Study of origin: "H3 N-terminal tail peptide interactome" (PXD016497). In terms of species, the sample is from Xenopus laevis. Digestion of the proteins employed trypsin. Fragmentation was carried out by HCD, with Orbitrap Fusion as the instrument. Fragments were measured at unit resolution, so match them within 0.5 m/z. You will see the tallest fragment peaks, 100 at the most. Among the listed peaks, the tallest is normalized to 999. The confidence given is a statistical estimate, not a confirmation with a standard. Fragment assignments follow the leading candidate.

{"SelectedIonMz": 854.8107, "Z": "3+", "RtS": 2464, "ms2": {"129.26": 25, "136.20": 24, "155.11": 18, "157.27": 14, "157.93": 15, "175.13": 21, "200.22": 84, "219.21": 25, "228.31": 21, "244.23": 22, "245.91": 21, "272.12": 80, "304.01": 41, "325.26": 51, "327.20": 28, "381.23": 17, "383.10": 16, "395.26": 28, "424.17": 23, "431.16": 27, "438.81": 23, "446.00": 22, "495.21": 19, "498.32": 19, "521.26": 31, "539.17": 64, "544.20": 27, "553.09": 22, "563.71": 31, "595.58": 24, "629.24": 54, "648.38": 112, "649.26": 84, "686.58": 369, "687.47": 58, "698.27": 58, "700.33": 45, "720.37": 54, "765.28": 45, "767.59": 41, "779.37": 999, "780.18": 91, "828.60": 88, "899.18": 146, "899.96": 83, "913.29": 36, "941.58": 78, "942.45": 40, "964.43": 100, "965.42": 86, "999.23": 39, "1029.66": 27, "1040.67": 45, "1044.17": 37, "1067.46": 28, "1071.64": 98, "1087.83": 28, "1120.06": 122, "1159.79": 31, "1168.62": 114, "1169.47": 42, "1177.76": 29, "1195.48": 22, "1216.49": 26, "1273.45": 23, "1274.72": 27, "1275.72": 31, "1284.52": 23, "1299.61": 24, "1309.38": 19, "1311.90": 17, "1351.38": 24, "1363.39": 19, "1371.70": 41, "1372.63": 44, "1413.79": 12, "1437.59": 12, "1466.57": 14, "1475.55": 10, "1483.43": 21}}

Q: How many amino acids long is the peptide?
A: 26 residues.

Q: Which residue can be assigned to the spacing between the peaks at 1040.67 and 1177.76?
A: The observed gap, 137.09, agrees with the residue mass of histidine (H), 137.06.

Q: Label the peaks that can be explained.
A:
- 175.13: y(1)
- 629.24: y(6)
- 700.33: y(7)
- 828.60: y(8)
- 941.58: y(9)
- 1040.67: y(10)
- 1177.76: y(11)
- 1274.72: y(12)
- 1371.70: y(13)
- 686.58: y(13)++
- 899.18: y(18)++
- 999.23: y(20)++
- 1120.06: y(23)++
- 1168.62: y(24)++
- 779.37: y(24)+++
- 325.26: b(3)
- 200.22: a(2)
- 942.45: y(9) isotope

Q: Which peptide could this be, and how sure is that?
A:
1) NLPPSGTVPASGIPPHVIKAPASQAR 99%

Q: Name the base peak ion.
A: m/z 779.37 is assigned as y(24)+++, that is, the last 24 residues (PPSGTVPASGIPPHVIKAPASQAR), charge 3+.

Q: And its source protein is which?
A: G3BP stress granule assembly factor 2 L homeolog isoform X1 (g3bp2.L, A0A8J0UCJ4), residues 270 to 295; it is shared, with other genes numbering 1.

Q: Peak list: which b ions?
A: b3.